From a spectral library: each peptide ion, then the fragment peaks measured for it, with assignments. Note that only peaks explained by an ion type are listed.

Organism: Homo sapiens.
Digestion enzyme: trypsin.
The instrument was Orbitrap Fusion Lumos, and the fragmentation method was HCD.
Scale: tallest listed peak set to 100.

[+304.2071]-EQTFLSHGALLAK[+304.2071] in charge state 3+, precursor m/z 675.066
110.071[45] = H immonium,
120.081[15] = F immonium,
167.092[2] = int. HG-28,
195.087[10] = int. HG,
197.103[6] = int. SH-28,
225.098[7] = int. SH,
266.124[8] = int. HGA,
282.119[6] = int. SHG,
305.214[7] = tag ion,
353.156[6] = int. SHGA,
379.208[6] = int. HGAL,
434.257[11] = b1,
451.320[45] = y1,
507.325[14] = y7^2+,
522.357[78] = y2,
550.841[3] = y8^2+,
562.316[10] = b2,
565.301[20] = b7-18^2+,
574.307[22] = b7^2+,
593.813[8] = b8-18^2+,
602.818[100] = b8^2+,
629.331[5] = b9-18^2+,
635.370[3] = a3,
635.441[62] = y3,
638.336[98] = b9^2+,
645.353[8] = b3-18,
663.363[26] = b3,
669.063[4] = p-18^3+,
694.878[40] = b10^2+,
748.525[36] = y4,
751.420[10] = b11^2+,
782.437[7] = a4,
786.939[5] = b12^2+,
792.422[4] = b4-18,
810.432[47] = b4,
819.562[20] = y5,
876.583[56] = y6,
895.520[6] = a5,
923.515[48] = b5,
982.552[6] = a6,
992.537[29] = b6-18,
1010.547[60] = b6,
1013.642[11] = y7,
1100.674[11] = y8,
1147.610[2] = b7,
1204.624[2] = b8,
1213.758[3] = y9,
1275.664[4] = b9,
1388.745[3] = b10,
1501.832[2] = b11
Confidence: 99%

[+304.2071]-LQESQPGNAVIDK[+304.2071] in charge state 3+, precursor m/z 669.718
155.082[6] = int. PG,
158.093[2] = int. NA-28,
186.087[3] = int. NA,
198.087[3] = int. SQ-18,
216.098[4] = int. SQ,
243.109[2] = int. GNA,
269.124[39] = int. PGN,
285.155[3] = int. NAV,
305.215[7] = tag ion,
340.162[47] = int. PGNA,
390.304[3] = a1,
418.299[22] = b1,
439.230[11] = int. PGNAV,
451.320[41] = y1,
518.363[1] = a2,
546.357[23] = b2,
548.337[2] = y2-18,
550.820[2] = y8-17^2+,
559.331[6] = y8^2+,
559.832[7] = y8^2+ M+1,
566.347[71] = y2,
647.405[3] = a3,
661.420[2] = y3-18,
675.400[28] = b3,
679.431[93] = y3,
734.437[2] = a4,
744.421[10] = b4-18,
762.432[20] = b4,
778.499[29] = y4,
849.537[8] = y5,
862.495[15] = a5,
872.479[25] = b5-18,
890.490[100] = b5,
963.579[3] = y6,
1020.599[2] = y7,
1044.565[4] = b7,
1100.631[2] = y8-17,
1117.652[8] = y8,
1158.607[2] = b8,
1229.646[3] = b9,
1230.646[3] = b9 M+1
Confidence: 99%

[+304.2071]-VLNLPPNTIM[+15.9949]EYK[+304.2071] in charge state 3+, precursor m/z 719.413
136.075[4] = Y immonium,
212.103[3] = int. PN,
249.090[3] = int. M[+15.9949]E-28,
259.074[2] = int. M[+15.9949]E-18,
277.085[5] = int. M[+15.9949]E,
295.140[4] = int. PNT-18,
305.214[7] = tag ion,
309.155[11] = int. PPN,
313.150[3] = int. PNT,
376.287[7] = a1,
404.283[25] = b1,
410.203[13] = int. PPNT,
413.735[3] = y4-64^2+,
445.734[3] = y4^2+,
451.320[43] = y1,
517.367[14] = b2,
523.287[2] = int. PPNTI,
603.415[6] = a3,
614.383[35] = y2,
631.410[88] = b3,
670.323[2] = int. PPNTIM[+15.9949],
674.875[10] = y9-64^2+,
698.367[3] = y9-17^2+,
706.874[8] = y9^2+,
707.375[11] = y9^2+ M+1,
716.499[16] = a4,
725.415[6] = y3-18,
743.426[22] = y3,
744.494[100] = b4,
826.463[25] = y4-64,
841.547[3] = b5,
890.461[21] = y4,
939.547[5] = y5-64,
1003.554[2] = y5,
1040.590[4] = y6-64,
1052.642[3] = b7,
1135.680[2] = b8-18,
1136.676[2] = b8-18 M+1,
1153.693[2] = b8,
1251.689[4] = y8-64,
1315.687[4] = y8
Confidence: 99%

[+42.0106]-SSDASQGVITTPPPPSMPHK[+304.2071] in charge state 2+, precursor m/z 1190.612
216.098[4] = int. SQ,
273.119[3] = int. SQG,
274.103[5] = int. SDA,
285.155[5] = int. QGV,
305.214[5] = tag ion,
314.098[13] = b3-18,
332.108[20] = b3,
372.188[5] = int. SQGV,
385.135[4] = b4-18,
403.146[40] = b4,
451.320[17] = y1,
472.167[8] = b5-18,
490.177[18] = b5,
510.237[4] = int. PPPSM,
588.377[5] = y2,
600.224[4] = b6-18,
607.291[8] = int. PPPPSM,
618.237[8] = b6,
657.247[10] = b7-18,
675.257[86] = b7,
685.432[60] = y3,
756.316[5] = b8-18,
774.326[23] = b8,
816.469[4] = y4,
903.502[5] = y5,
1000.557[18] = y6,
1097.610[68] = y7,
1194.662[47] = y8,
1273.706[3] = y9-18,
1291.715[100] = y9,
1392.763[8] = y10,
1493.812[13] = y11,
1494.815[17] = y11 M+1,
1606.891[6] = y12
Confidence: 99%